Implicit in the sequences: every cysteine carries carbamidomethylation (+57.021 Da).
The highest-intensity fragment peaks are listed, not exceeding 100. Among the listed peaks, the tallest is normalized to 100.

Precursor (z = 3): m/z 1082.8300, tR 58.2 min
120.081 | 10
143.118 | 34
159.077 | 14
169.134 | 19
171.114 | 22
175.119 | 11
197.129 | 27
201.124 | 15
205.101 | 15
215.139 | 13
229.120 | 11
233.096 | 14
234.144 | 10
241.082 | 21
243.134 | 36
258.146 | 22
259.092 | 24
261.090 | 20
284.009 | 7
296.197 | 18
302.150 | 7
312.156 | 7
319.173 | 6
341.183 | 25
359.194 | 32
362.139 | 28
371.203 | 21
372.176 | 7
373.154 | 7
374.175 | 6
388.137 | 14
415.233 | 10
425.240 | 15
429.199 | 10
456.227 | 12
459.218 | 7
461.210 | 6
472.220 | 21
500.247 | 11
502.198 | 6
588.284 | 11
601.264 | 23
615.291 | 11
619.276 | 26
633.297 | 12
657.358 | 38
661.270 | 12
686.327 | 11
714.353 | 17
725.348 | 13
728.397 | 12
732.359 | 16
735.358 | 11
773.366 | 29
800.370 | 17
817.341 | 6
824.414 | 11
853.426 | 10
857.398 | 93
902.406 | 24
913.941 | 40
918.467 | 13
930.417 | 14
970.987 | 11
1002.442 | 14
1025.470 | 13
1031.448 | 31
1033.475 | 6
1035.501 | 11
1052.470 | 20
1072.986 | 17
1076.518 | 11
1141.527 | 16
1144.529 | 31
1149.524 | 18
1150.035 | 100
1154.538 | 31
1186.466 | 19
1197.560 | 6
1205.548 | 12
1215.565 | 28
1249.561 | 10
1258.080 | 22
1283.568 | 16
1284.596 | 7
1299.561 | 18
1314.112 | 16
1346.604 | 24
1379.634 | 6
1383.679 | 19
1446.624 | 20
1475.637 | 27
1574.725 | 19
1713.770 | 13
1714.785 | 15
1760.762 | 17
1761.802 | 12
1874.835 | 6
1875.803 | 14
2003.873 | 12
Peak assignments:
m/z 159.077: b2
m/z 234.144: y2
m/z 258.146: b3
m/z 296.197: internal PVV
m/z 341.183: b4-H2O
m/z 359.194: b4
m/z 362.139: internal TME
m/z 371.203: y3
m/z 372.176: internal LEE
m/z 374.175: internal MEL
m/z 425.240: internal EPVV
m/z 461.210: internal VTME
m/z 472.220: b5-H2O
m/z 500.247: y4
m/z 601.264: b6-H2O
m/z 619.276: b6
m/z 686.327: y5
m/z 714.353: b7-H2O
m/z 732.359: b7
m/z 773.366: y6
m/z 902.406: y7
m/z 930.417: b9-H2O
m/z 1002.442: y17²⁺
m/z 1031.448: y8
m/z 1141.527: y20-NH3²⁺
m/z 1144.529: y9
m/z 1150.035: y20²⁺
m/z 1197.560: y10-H2O
m/z 1205.548: y21-H2O²⁺
m/z 1215.565: y10
m/z 1249.561: y22-NH3²⁺
m/z 1258.080: y22²⁺
m/z 1346.604: y11
m/z 1475.637: y12
m/z 1574.725: y13
m/z 1760.762: y15
m/z 1874.835: y16
m/z 2003.873: y17
ID: SAVTMELSEPVVENGEVEMALEESWEHSK
Match probability: 0.99
Not ruled out: none found
Error: -1.9 ppm
Matched intensity: 43%
Bonds covered: 21 of 28
Residues whose order the peaks leave open: S1-A2, M5-E6, S8-E9, P10-V12, G15-E16, S28-K29

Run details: Material from Homo sapiens was analysed. For these spectra the fragmentation method was HCD.